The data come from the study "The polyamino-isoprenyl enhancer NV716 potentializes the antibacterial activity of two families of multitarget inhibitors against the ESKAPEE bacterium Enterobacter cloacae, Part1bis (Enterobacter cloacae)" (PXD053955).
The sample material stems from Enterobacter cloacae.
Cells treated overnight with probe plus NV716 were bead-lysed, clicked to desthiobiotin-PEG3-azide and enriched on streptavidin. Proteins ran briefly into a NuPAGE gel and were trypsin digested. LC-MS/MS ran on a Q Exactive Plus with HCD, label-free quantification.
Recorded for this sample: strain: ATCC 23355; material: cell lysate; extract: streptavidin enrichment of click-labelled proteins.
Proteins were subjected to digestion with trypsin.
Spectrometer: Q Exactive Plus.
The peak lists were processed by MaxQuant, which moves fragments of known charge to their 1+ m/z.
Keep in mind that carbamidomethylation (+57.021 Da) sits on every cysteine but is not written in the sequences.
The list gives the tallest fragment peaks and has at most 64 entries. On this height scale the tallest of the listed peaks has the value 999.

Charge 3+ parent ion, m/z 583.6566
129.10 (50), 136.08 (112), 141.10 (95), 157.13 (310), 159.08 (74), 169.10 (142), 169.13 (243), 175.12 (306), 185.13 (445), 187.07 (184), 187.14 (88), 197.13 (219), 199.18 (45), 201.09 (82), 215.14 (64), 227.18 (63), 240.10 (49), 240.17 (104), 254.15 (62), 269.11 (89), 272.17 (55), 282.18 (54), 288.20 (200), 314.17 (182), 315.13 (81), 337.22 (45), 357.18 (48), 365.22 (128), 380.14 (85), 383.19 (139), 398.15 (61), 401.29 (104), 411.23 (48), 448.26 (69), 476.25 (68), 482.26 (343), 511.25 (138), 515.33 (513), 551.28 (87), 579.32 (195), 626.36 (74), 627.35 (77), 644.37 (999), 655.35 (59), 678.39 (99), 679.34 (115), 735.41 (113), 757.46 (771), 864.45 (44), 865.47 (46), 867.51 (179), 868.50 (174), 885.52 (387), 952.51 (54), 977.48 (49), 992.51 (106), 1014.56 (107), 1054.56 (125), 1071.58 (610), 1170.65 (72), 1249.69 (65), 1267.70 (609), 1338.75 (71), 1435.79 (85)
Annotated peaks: 175.12 is y1+, 288.20 is y2+, 401.29 is y3+, 515.33 is y4+, 644.37 is y5+, 757.46 is y6+, 885.52 is y7+, 1014.56 is y8+, 1071.58 is y9+, 1170.65 is y10+, 1267.70 is y11+, 1338.75 is y12+, 1435.79 is y13+, 185.13 is b2+, 314.17 is b3+, 411.23 is b4+, 482.26 is b5+, 579.32 is b6+, 678.39 is b7+, 735.41 is b8+, 864.45 is b9+, 992.51 is b10+, 626.36 is y5-H2O+, 627.35 is y5-NH3+, 867.51 is y7-H2O+, 868.50 is y7-NH3+, 1054.56 is y9-NH3+, 1249.69 is y11-H2O+, 157.13 is a2+, 141.10 is int(PA-CO), 159.08 is int(GE-CO), 169.10 is int(PA), 169.13 is int(PV-CO), 187.07 is int(GE), 197.13 is int(PV), 199.18 is int(IL-CO), 201.09 is int(AE), 227.18 is int(IL), 254.15 is int(PVG), 315.13 is int(GEQ), 357.18 is int(LEN), 365.22 is int(PAPV), 383.19 is int(PVGE), 511.25 is int(PVGEQ), 551.28 is int(PAPVGE)
Putative IDs:
1. LAEPAPVGEQLENILR, 99%
PTMs: none | Chemical formula: C77H129N21O25 | Calculated monoisotopic mass: 1747.9468 Da | Mass error: +0.6 ppm | Intensity explained: 88% | Bond coverage: 14 of 15 | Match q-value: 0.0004